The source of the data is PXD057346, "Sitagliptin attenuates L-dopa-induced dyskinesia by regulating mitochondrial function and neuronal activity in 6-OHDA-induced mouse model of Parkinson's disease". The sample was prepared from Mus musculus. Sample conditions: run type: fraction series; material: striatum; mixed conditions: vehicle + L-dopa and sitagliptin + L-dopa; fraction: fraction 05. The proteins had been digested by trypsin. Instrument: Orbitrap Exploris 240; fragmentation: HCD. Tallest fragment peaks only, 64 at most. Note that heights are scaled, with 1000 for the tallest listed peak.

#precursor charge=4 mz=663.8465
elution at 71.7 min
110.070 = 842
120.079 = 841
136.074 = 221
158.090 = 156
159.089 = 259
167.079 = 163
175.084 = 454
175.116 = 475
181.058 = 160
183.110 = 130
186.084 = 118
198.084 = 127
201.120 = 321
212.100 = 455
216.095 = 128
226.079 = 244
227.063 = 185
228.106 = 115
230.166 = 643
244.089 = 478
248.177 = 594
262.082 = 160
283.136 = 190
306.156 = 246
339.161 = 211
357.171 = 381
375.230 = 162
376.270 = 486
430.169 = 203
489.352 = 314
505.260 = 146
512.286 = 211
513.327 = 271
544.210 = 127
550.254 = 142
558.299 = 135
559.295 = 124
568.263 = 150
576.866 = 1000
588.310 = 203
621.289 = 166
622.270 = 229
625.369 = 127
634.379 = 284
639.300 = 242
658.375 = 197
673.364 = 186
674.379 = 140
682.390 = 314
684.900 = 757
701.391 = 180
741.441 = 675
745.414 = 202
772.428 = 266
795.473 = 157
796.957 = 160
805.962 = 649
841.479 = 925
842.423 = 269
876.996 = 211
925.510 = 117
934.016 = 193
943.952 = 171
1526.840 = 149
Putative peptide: QDLPNAM[Oxidation]NAAEITDK[TMT6plex]LGLHSLR (0.99)
PTMs: oxidation on M7 and a TMT 6/10/11-plex tag on K15
Molecular formula: C110[13C]4H191N32[15N]O37S
Matched intensity: 65%
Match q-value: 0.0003
Annotation: 110.07 (immonium H) | 158.09 (y1-NH3) | 175.12 (y1) | 183.11 (int(SL-H2O)) | 186.08 (int(NA)) | 201.12 (int(SL)) | 212.10 (int(PN)) | 216.10 (a2) | 226.08 (b2-H2O) | 227.06 (b2-NH3) | 230.17 (intact tag) | 244.09 (b2) | 262.08 (int(M[Oxidation]N)) | 283.14 (int(PNA)) | 339.16 (b3-H2O) | 357.17 (b3) | 375.23 (y3) | 430.17 (int(PNAM[Oxidation])) | 512.29 (y4) | 544.21 (int(PNAM[Oxidation]N)) | 550.25 (b5-H2O) | 568.26 (b5) | 576.87 (y8^2+) | 621.29 (b6-H2O) | 622.27 (b6-NH3) | 625.37 (y5) | 634.38 (y9^2+) | 639.30 (b6) | 682.39 (y6) | 684.90 (y10^2+) | 741.44 (y11^2+) | 795.47 (y7) | 796.96 (y12-H2O^2+) | 805.96 (y12^2+) | 841.48 (y13^2+) | 877.00 (y14^2+) | 925.51 (y15-NH3^2+) | 934.02 (y15^2+)